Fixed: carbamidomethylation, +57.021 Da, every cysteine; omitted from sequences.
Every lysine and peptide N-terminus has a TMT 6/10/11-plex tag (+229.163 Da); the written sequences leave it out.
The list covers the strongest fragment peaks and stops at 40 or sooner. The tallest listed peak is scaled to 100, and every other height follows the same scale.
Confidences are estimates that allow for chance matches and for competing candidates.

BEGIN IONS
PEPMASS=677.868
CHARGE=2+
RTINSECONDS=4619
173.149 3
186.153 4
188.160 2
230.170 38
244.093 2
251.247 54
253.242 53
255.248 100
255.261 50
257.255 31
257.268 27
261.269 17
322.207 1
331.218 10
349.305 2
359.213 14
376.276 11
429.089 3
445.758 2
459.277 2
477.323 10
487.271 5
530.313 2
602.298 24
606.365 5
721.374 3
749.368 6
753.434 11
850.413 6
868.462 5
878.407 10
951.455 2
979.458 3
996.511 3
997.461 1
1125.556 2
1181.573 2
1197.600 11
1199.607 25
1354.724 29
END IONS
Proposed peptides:
#1 EQDFETK 99%
Molecular formula: C54[13C]8H97N11[15N]2O20
Calculated monoisotopic mass: 1353.7182 Da
Backbone bonds with an ion: 6 of 6
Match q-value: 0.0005
Observed mass: 1353.721 Da
Order not shown by the fragments: none
Labelled peaks:
y1: 376.276
y2: 477.323
y3: 606.365
y4: 753.434
y5: 868.462
y6: 996.511
b1: 359.213
b2: 487.271
b3: 602.298
b4: 749.368
b5: 878.407
b6: 979.458
a1: 331.218
a2: 459.277
a4: 721.374
a5: 850.413
a6: 951.455
parent: 1354.724
tag ion: 230.170

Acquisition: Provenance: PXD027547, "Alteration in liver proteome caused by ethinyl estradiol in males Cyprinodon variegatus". The material is from Cyprinodon variegatus. Digestion was done with trypsin. Instrument | LTQ Orbitrap Elite.